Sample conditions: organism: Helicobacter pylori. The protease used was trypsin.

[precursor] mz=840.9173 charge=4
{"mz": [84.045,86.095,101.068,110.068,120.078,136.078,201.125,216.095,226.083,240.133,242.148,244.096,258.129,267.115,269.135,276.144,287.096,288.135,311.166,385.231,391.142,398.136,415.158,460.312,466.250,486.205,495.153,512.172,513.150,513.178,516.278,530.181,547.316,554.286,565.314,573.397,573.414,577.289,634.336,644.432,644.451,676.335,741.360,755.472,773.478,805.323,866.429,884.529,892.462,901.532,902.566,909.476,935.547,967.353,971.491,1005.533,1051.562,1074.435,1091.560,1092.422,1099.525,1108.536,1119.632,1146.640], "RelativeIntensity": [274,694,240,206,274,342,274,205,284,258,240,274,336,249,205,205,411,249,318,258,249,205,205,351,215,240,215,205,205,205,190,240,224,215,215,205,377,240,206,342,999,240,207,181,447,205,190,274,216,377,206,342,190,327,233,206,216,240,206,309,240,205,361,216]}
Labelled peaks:
- y(4)+, 460.312
- y(5)+ +I, 573.397
- y(6)+ +A, 644.432
- y(7)+ +E, 773.478
- y(8)+ +Q, 901.532
- b(3)+ +DGN, 287.096
- b(4)+ +Q, 415.158
- b(5)+ +D, 530.181
- b(7)+ +FQ, 805.323
- b(10)+ +ESA, 1092.422
- y(7)-H2O+, 755.472
- y(9)-NH3++, 516.278
- y(18)-H2O++, 1005.533
- b(4)-NH3+, 398.136
- b(5)-H2O+, 512.172
- b(5)-NH3+, 513.150
- imm. E-H2O, 84.045
- imm. L/I, 86.095
Shortlist:
1. DGNQDFQESAIQSLQHVSEQAM(ox)QEAISLIK [90%]
Modifications: oxidation on M22 | Formula: C141H226N40O53S | Bond coverage: 10 of 29 | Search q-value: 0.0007 | Observed mass: 3359.640 Da | Residues whose order the peaks leave open: D1-N3, F6-Q7, E8-A10, I11-M22, S27-K30